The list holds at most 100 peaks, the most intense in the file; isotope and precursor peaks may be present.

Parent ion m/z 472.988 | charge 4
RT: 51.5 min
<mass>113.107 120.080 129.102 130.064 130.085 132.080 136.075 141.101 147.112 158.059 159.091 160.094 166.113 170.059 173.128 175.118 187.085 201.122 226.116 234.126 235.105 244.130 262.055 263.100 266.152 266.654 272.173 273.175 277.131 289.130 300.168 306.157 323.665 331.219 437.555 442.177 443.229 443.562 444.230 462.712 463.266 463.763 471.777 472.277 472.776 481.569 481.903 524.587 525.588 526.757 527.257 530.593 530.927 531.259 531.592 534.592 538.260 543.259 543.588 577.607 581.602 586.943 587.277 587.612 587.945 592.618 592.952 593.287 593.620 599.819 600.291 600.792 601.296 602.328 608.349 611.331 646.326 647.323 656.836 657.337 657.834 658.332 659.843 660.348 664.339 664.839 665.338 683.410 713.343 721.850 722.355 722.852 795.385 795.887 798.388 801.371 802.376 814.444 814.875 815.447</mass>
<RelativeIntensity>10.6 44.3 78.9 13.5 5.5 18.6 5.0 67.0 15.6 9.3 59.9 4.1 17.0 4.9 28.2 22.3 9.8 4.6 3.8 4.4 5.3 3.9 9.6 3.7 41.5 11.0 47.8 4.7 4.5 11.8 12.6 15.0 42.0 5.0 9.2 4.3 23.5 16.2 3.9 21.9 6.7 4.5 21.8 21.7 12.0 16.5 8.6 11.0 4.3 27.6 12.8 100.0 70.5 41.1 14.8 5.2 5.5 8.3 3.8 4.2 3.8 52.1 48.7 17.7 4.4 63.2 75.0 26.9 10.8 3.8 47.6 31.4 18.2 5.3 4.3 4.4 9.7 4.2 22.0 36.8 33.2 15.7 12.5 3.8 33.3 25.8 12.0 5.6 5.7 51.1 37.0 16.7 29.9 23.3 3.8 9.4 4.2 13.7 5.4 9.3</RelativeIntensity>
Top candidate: IWFDKFKYDDAERR (very strong, 99%)
Mods: none | Calculated mass: 1887.9268 Da | Cleavages seen: 11 of 13 | Protein match: Elongation factor 1-delta (EEF1D, P29692) | Taxon: Homo sapiens | Neutral mass: 1887.923 Da
Fragment matches:
120.080: imm F
136.075: imm Y
159.091: imm W
160.094: imm W iso1
166.113: y2++
175.118: y1+
235.105: int. FD-CO
244.130: int. DK
263.100: int. FD
266.152: y4++
266.654: y4++ iso1
272.173: a2+
273.175: a2+ iso1
300.168: b2+
323.665: y5++
331.219: y2+
443.229: y10+++
443.562: y10+++ iso1
462.712: y7++
481.569: y11+++
481.903: y11+++ iso1
526.757: y8++
527.257: y8++ iso1
530.593: y12+++
530.927: y12+++ iso1
531.259: y12+++ iso2
531.592: y12+++ iso3
538.260: int. FDKF
592.618: y13+++
592.952: y13+++ iso1
593.287: y13+++ iso2
593.620: y13+++ iso3
600.291: y9++
600.792: y9++ iso1
601.296: y9++ iso2
646.326: y5+
664.339: y10++
664.839: y10++ iso1
665.338: y10++ iso2
713.343: y11-NH3++
721.850: y11++
722.355: y11++ iso1
722.852: y11++ iso2
795.385: y12++
795.887: y12++ iso1

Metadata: Species of origin: Homo sapiens. Sample details: extract: whole proteome; method: triplex SILAC (light/medium/heavy), basic reversed-phase fractionation, Q Exactive; silac mix: light lenalidomide 1 uM, medium lenalidomide 10 uM, heavy DMSO; fraction: 22. The sample was digested using trypsin. Fragmentation used: HCD.